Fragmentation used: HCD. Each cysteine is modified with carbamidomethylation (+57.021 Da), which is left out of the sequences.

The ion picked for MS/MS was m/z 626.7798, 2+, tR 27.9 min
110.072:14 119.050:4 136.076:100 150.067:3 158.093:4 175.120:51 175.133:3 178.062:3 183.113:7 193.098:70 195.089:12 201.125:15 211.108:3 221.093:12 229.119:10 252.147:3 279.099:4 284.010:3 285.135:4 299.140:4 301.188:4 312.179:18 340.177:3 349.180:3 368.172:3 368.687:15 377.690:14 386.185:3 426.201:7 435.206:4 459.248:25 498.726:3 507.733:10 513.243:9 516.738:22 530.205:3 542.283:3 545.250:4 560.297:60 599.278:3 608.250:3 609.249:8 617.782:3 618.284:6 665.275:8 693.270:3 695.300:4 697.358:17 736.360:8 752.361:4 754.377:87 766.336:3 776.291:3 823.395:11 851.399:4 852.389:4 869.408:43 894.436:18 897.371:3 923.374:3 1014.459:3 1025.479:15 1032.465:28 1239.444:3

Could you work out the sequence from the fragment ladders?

Precursor: m/z 626.7798; charge: 2+; neutral mass: 1251.545 Da.

y series | from C-terminus | start H2O + H+ (19.018):
y1 175.120: +156.102 = R
y2 312.179: +137.059 = H
y3 459.248: +147.069 = F
y4 560.297: +101.049 = T
y5 697.358: +137.061 = H
y6 754.377: +57.019 = G
y7 869.408: +115.031 = perhaps D
y8 1032.465: +163.057 = Y
MH+ exceeds the last y ion by 220.09, corresponding to a gap consistent with G + Y

From the N-terminus, the b series, with one proton (1.007) as its origin:
b2 221.093: +220.086 = a gap consistent with G + Y
b(n) 693.270: +472.177 = an open gap

Reading, N- to C-terminus: (220.086 Da)Y(115.031 Da)GHTFHR (unresolved stretches are given as masses).

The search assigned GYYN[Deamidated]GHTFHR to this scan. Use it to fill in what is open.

- GY: calculated 220.085, observed 220.086
- N[Deamidated]: calculated 115.027, observed 115.031
Its calculated mass is 1251.542 Da, and the precursor gives 1251.545.

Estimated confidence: 99%
Assigned peaks: 110.072 -> imm(H), 136.076 -> imm(Y), 158.093 -> y1-NH3, 175.120 -> y1, 193.098 -> a2, 195.089 -> internal GH, 221.093 -> b2, 279.099 -> internal YN[Deamidated], 285.135 -> internal FH, 312.179 -> y2, 340.177 -> y5-H2O 2+, 349.180 -> y5 2+, 368.172 -> internal HTF-H2O, 368.687 -> y6-H2O 2+, 377.690 -> y6 2+, 386.185 -> internal HTF, 426.201 -> y7-H2O 2+, 435.206 -> y7 2+, 459.248 -> y3, 507.733 -> y8-H2O 2+, 516.738 -> y8 2+, 542.283 -> y4-H2O, 560.297 -> y4, 617.782 -> prec-H2O 2+, 665.275 -> a6, 693.270 -> b6, 697.358 -> y5, 736.360 -> y6-H2O, 754.377 -> y6, 851.399 -> y7-H2O, 869.408 -> y7, 923.374 -> b8-H2O, 1014.459 -> y8-H2O, 1032.465 -> y8